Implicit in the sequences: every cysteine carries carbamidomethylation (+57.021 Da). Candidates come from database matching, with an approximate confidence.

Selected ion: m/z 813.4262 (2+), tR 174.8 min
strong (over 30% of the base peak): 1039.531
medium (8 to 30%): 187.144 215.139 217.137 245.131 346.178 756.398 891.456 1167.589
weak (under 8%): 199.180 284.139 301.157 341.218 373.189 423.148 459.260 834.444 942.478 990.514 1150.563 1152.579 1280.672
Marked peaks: 756.398 [y7], 942.478 [y8], 1039.531 [y9], 1167.589 [y10], 1280.672 [y11], 215.139 [b2], 346.178 [b3], 459.260 [b4], 1150.563 [y10-NH3], 187.144 [a2], 217.137 [internal IM-CO], 245.131 [internal IM], 284.139 [internal PW], 373.189 [internal MLQ]
Proposed peptides:
1. TIMLQPWPVANEAR: probable
Formula: C73H116N20O20S
Mass error: -1.0 ppm
Share of listed intensity explained: 87%
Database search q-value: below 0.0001
Source protein: Valine--tRNA ligase (valS, Q88P76)
Position in protein: 772-785
Residues the ladder does not order: T1-I2, P8-R14

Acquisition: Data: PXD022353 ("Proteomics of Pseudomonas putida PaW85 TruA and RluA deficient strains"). Organism(s): Pseudomonas putida KT2440. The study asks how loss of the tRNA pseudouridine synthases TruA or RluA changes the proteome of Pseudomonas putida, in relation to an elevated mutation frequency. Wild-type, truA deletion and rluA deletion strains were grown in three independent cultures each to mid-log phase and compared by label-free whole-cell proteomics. Sample conditions: strain: PaW85 (KT2440 isogenic); material: whole cells; genotype: wild type; medium: M9 glucose + casamino acids; time: mid-log phase. Digestion protease: trypsin. Spectrometer: LTQ Orbitrap XL.